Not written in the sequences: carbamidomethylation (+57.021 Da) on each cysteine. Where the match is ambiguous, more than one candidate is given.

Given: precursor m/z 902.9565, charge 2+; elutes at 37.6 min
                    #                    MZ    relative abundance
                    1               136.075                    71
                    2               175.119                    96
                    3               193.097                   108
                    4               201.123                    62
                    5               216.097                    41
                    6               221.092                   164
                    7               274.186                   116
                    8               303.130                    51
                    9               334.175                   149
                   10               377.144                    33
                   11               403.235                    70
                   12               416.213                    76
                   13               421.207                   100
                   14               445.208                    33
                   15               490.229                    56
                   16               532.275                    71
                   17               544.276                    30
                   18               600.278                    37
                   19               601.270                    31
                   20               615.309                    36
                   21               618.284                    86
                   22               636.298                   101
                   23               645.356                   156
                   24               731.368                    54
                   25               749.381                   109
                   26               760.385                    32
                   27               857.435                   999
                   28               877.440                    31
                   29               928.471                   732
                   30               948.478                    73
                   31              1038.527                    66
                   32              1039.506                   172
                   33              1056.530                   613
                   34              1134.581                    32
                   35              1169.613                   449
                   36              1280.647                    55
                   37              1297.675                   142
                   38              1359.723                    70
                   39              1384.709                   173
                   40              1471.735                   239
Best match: GYISSQLQAPDLEEVR - high
Elemental formula: C78H125N21O28
Theoretical neutral mass: 1803.9003 Da
Precursor mass error: -1.0 ppm
Share of listed intensity explained: 94%
Cleavages seen: 13 of 15
From protein: Arf-GAP domain-containing protein (NEZAVI_LOCUS3678, A0A9P0H2N0)
Precursor neutral mass: 1803.898 Da
Labelled peaks:
857.435,y7
928.471,y8
1056.530,y9
1169.613,y10
1471.735,y13
1384.709,y12
1039.506,y9-NH3
221.092,b2
645.356,y5
334.175,b3
1297.675,y11
274.186,y2
749.381,b7
193.097,a2
636.298,b6
421.207,b4
175.119,y1
618.284,b6-H2O
416.213,ISSQ internal
948.478,b9
532.275,y4
136.075,imm. Y
1038.527,y9-H2O
201.123,IS internal
490.229,b5-H2O
1280.647,y11-NH3
731.368,b7-H2O
303.130,SSQ internal
216.097,SQ internal
760.385,y6
877.440,b8

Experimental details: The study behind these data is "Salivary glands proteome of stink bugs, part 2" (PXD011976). The origin of the sample is Nezara viridula. Sample details: material: salivary glands; sex and stage: mature female; extract: soluble protein extract, trypsin digest. Protease for the digest: trypsin. Instrument used: Q Exactive Plus.